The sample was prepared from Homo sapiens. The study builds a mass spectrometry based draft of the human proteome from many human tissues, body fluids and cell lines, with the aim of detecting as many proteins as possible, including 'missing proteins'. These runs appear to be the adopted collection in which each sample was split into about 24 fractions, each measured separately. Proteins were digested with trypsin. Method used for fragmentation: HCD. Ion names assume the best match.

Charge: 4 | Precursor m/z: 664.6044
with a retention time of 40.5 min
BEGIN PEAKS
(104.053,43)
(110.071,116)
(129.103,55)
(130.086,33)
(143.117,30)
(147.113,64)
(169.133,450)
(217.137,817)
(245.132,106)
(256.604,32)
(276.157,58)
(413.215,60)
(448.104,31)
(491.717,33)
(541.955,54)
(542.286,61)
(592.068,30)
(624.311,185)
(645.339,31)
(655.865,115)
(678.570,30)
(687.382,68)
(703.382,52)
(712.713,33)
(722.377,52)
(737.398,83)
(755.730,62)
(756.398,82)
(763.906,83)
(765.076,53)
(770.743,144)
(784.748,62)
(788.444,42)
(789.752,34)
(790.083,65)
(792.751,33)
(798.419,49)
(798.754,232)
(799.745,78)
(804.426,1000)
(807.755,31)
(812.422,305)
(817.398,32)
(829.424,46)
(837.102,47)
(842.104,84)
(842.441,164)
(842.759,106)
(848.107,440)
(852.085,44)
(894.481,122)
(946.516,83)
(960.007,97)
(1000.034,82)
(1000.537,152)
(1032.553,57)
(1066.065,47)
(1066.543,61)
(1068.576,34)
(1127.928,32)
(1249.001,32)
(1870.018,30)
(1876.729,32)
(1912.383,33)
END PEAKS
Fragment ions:
- y20+++, 804.426
- a2+, 217.137
- y21+++, 848.107
- y13++, 812.422
- y5+, 624.311
- y19+++, 770.743
- imm(H), 110.071
- b2+, 245.132
- b16++, 960.007
- y12++, 763.906
- y6+, 737.398
- y1+, 147.113
- y13+++ 13C, 542.286
- y3+, 413.215
- y2+, 276.157
- b9+, 1032.553
- y1-H2O+, 129.103
- y13+++, 541.955
- b21+++, 837.102
- imm(M), 104.053
- y1-NH3+, 130.086
Putative peptide: LMTTLRNTTPNFVRC[+57.0215]IIPNHEK
Assignment confidence: 90%
Competing matches: n/a
Modifications: carbamidomethylation on C15 | Molecular formula: C115H191N35O33S2 | Theoretical neutral mass: 2654.3785 Da | Mass error: +3.8 ppm | Intensity explained: 56% | Cleavages seen: 10 of 21 | Protein match: Myosin-11 (MYH11, P35749) | Species: Homo sapiens